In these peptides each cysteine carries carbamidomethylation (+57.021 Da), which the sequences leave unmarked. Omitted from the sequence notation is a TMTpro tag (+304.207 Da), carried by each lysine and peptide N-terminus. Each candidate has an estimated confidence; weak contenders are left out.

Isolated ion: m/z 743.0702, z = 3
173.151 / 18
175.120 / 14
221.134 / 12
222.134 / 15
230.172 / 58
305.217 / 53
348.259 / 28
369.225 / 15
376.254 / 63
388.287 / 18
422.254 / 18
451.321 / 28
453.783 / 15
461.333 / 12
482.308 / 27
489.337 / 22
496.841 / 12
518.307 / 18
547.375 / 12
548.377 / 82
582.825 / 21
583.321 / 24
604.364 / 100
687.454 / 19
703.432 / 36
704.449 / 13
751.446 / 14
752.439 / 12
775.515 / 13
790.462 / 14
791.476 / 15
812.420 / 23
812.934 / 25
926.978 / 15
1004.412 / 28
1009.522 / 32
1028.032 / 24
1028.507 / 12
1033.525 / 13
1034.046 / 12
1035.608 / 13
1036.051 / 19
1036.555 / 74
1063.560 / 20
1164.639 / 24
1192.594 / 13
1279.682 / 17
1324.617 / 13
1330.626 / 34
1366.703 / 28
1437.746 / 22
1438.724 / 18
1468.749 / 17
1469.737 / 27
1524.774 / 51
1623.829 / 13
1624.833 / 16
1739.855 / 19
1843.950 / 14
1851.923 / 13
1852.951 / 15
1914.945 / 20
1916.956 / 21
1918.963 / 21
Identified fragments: 451.321 (y1 +K); 548.377 (y2 +P); 775.515 (y4 +AR); 453.783 (y5++ +M); 1035.608 (y6 +E); 518.307 (y6++); 1164.639 (y7 +E); 582.825 (y7++); 1279.682 (y8 +D); 1366.703 (y9 +S); 1437.746 (y10 +A); 1524.774 (y11 +S); 1623.829 (y12 +V); 812.420 (y12++); 1851.923 (y14 +LD); 376.254 (b1 +A); 489.337 (b2 +L); 604.364 (b3 +D); 703.432 (b4 +V); 790.462 (b5 +S); 1063.560 (b8 +ASD); 1192.594 (b9 +E); 687.454 (y3-NH3); 348.259 (a1); 461.333 (a2); 305.217 (whole tag); 583.321 (y7++ 13C); 1624.833 (y12 13C)
Proposed sequence: ALDVSASDEEMARPK 0.99
Mods: only the fixed ones | Molecular formula: C82[13C]14H161N21[15N]4O32S | Theoretical neutral mass: 2226.1811 Da | Error: +3.4 ppm | Bonds covered: 13 of 14 | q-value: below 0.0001 | Protein's organism: Mus musculus | Neutral mass: 2226.189 Da

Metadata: Sample organism: Mus musculus. Conditions of this sample: material: medial prefrontal cortex. For digestion, trypsin was used. Instrument: Orbitrap Fusion Lumos.